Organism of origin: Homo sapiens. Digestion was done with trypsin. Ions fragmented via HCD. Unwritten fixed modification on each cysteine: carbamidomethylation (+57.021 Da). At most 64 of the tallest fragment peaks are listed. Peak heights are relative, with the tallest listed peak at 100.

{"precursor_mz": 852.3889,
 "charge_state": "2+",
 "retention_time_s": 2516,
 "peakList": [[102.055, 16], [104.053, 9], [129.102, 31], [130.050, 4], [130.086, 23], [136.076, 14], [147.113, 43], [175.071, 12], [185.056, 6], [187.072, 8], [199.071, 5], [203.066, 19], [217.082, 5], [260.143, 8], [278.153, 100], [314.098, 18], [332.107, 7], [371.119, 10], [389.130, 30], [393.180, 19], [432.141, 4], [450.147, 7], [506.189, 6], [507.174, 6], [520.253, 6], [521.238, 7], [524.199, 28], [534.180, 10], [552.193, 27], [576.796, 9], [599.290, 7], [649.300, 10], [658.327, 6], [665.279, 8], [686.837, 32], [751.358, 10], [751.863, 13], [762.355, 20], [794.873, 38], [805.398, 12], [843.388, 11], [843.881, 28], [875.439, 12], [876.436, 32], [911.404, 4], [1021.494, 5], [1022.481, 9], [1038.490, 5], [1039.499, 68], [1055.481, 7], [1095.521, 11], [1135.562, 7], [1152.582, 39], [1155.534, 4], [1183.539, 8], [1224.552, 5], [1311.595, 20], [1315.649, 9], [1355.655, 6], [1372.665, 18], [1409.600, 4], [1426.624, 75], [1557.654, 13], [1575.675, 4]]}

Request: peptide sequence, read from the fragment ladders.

From precursor m/z 852.3889 and charge 2+, the neutral mass comes to 1702.763 Da.

The y ladder begins at 19.018 (water plus a proton) and is read from the C-terminus:
y1 147.113: +128.095 = K
y2 278.153: +131.040 = M
y3 393.180: +115.027 = D
y4 521.238: +128.058 = Q
y? 649.300: +128.062 = possibly Q, or A + G
y? 805.398: +156.098 = R
y? 876.436: +71.038 = A
y? 1039.499: +163.063 = Y
y? 1152.582: +113.083 = L/I
y? 1315.649: +163.067 = Y
y? 1372.665: +57.016 = G
From the final y ion to the full peptide (MH+): 331.11 = a gap, not read here

In the b series, reading runs from the N-terminus and begins at a proton (1.007):
b2 203.066: +202.059 = possibly A + M, or D + S
b3 332.107: +129.041 = E
b4 389.130: +57.023 = G
b5 552.193: +163.063 = Y
b6 665.279: +113.086 = L/I
b? 1055.481: +390.202 = a gap, not read here
b? 1183.539: +128.058 = possibly Q, or A + G
b? 1311.595: +128.056 = Q
b? 1426.624: +115.029 = D
b? 1557.654: +131.030 = M
Going from the last b ion to the whole peptide (MH+ minus water): 128.11 = K

These singly charged ions give only part of the sequence: [gap 202.059]EGYLYAR[gap 128.058]QDMK. Any L could be I.

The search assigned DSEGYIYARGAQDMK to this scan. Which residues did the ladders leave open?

202.059: DS, 202.059 by calculation
128.058: GA, 128.059 by calculation
Total: 1702.762 Da calculated, 1702.763 Da from the precursor.

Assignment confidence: almost certain, 99%
What each peak is: {"102.06": "immonium E", "104.05": "immonium M", "129.10": "y1-H2O", "130.09": "y1-NH3", "136.08": "immonium Y", "147.11": "y1", "175.07": "a2", "185.06": "b2-H2O", "187.07": "EG internal", "199.07": "SE-H2O internal", "203.07": "b2", "217.08": "SE internal", "260.14": "y2-H2O", "278.15": "y2", "314.10": "b3-H2O", "332.11": "b3", "371.12": "b4-H2O", "389.13": "b4", "393.18": "y3", "520.25": "y9++", "521.24": "y4", "524.20": "a5", "534.18": "b5-H2O", "552.19": "b5", "576.80": "y10++", "649.30": "y6", "658.33": "y11++", "665.28": "b6", "686.84": "y12++", "751.36": "y13++", "751.86": "y13++ 13C", "794.87": "y14++", "805.40": "y7", "843.39": "parent-H2O++", "843.88": "parent-NH3++", "876.44": "y8", "1021.49": "y9-H2O", "1022.48": "y9-NH3", "1039.50": "y9", "1055.48": "b9", "1135.56": "y10-NH3", "1152.58": "y10", "1183.54": "b11", "1311.60": "b12", "1315.65": "y11", "1372.67": "y12", "1409.60": "b13-NH3", "1426.62": "b13", "1557.65": "b14"}